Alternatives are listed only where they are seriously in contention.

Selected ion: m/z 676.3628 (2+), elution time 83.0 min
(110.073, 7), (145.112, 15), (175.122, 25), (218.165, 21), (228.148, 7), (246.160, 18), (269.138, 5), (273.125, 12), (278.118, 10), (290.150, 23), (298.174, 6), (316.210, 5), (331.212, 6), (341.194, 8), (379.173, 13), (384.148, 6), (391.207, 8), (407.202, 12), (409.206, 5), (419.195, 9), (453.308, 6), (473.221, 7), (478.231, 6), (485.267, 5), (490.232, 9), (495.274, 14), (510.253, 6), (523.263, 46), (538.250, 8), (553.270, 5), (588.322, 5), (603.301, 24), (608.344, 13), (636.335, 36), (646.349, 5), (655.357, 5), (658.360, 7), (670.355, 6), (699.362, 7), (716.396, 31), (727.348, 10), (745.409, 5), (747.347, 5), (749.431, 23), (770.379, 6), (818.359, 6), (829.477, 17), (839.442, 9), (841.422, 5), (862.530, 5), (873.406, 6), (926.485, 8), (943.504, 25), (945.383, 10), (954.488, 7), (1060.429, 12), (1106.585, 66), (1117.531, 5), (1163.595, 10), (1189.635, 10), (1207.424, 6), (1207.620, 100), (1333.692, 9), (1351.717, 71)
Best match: (itraq4)-TYNILLAEDR
Match confidence: very high
Other candidates: none
Mods: an iTRAQ 4-plex tag on the N-terminus
Elemental formula: C57[13C]3H98N15[15N]O19
Monoisotopic mass: 1350.7265 Da
Precursor error: -11.4 ppm
Bond coverage: 9 of 9
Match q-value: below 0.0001
Peak labels: 1106.585 (y9), 523.263 (b3), 636.335 (b4), 716.396 (y6), 175.122 (y1), 943.504 (y8), 603.301 (y5), 749.431 (b5), 290.150 (y2), 218.165 (a1), 246.160 (b1), 829.477 (y7), 495.274 (a3), 490.232 (y4), 419.195 (y3), 391.207 (b2-H2O), 926.485 (y8-NH3), 699.362 (y6-NH3), 862.530 (b6)

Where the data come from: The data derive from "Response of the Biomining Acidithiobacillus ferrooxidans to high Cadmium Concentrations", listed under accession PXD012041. Derived from Acidithiobacillus ferrooxidans ATCC 53993. Sample details: strain: ATCC 53993; material: cells; itraq mix: control (114), adapted to 100 mM CdSO4 (115), 60 min shock in 75 mM CdSO4 (116). Proteolysis: trypsin. Instrument | TripleTOF 5600.